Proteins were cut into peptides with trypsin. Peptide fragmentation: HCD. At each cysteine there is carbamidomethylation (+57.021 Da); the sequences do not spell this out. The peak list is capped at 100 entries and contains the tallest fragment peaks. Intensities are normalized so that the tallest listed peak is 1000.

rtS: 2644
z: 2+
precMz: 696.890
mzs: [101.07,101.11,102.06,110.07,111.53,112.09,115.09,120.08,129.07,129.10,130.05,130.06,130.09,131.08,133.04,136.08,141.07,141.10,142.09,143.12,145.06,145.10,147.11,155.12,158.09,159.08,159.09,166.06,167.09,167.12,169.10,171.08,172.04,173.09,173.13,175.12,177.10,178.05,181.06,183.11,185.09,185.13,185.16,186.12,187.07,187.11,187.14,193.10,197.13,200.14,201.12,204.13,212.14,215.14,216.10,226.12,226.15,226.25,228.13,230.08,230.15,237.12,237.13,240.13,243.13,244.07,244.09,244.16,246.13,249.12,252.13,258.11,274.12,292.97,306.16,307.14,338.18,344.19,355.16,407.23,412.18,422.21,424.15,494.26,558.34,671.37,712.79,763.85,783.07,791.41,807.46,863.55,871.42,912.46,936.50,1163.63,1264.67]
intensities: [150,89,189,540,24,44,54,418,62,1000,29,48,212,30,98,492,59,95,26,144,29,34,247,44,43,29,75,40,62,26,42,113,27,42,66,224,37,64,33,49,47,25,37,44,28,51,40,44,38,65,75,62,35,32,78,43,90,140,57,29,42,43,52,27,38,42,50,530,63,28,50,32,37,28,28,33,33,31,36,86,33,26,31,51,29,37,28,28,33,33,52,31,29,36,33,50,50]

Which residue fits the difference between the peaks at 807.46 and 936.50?
Gap 129.04: glutamate (E), residue mass 129.04.

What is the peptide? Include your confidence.
KTNLESILSYPK
Assignment confidence: near certain
Could also be: -

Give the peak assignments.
[(101.11, "a1"), (102.06, "imm E"), (129.10, "y1-H2O"), (130.09, "y1-NH3"), (136.08, "imm Y"), (147.11, "y1"), (212.14, "b2-H2O"), (226.15, "y2-H2O"), (230.15, "b2"), (244.16, "y2"), (344.19, "b3"), (407.23, "y3"), (494.26, "y4"), (807.46, "y7"), (936.50, "y8"), (1163.63, "y10"), (1264.67, "y11")]

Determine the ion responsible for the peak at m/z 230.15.
m/z 230.15 = b2; the first 2 residues (KT), charge 1+.

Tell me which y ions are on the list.
y1, y2, y3, y4, y7, y8, y10 and y11.

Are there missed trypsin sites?
The chain stayed uncut after K1, which makes 1.

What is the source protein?
Plasma protease C1 inhibitor (SERPING1, P05155), residues 190 to 201.